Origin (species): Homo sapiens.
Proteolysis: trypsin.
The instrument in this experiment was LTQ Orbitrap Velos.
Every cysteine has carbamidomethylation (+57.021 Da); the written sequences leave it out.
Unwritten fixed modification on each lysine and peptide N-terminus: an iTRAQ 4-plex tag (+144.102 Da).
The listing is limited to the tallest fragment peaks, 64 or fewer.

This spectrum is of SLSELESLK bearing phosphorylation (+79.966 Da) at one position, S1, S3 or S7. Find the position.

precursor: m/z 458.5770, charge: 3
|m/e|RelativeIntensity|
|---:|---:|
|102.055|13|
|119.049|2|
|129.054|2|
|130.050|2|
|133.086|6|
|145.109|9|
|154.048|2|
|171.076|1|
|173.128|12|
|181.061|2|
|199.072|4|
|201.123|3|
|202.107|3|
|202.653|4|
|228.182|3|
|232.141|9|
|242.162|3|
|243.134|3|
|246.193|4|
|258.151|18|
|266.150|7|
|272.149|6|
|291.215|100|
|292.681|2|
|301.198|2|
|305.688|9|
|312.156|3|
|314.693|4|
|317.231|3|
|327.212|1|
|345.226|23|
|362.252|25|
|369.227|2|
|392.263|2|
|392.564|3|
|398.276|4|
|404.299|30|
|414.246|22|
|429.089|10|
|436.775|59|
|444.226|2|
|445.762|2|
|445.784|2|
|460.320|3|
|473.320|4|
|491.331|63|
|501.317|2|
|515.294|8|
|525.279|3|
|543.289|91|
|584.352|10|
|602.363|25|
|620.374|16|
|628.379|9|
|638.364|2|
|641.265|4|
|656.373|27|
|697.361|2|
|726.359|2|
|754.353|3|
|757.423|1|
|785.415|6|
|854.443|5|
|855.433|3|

b1 at 232.141 and b2 at 345.226 can be explained by S3 but not by S1. Looking at y3 at 491.331, y4 at 620.374 and b4 at 641.265, the match is with S3, not with S7. S3 bears the modification, and the peptide is SLS[Phospho]ELESLK.

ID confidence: very strong, 99%
Fragment matches:
Imm-E	102.055
cleaved tag	145.109
int. SL-CO	173.128
int. SL	201.123
y2²⁺	202.653
b1	232.141
int. EL	243.134
y1	291.215
a2	317.231
b2-H2O	327.212
b2	345.226
y2	404.299
b3-H3PO4	414.246
y3-H2O	473.320
y3	491.331
b4-H3PO4	543.289
y4-H2O	602.363
y4	620.374
b4	641.265
b5-H3PO4	656.373
a5	726.359
b5	754.353
b6-H3PO4	785.415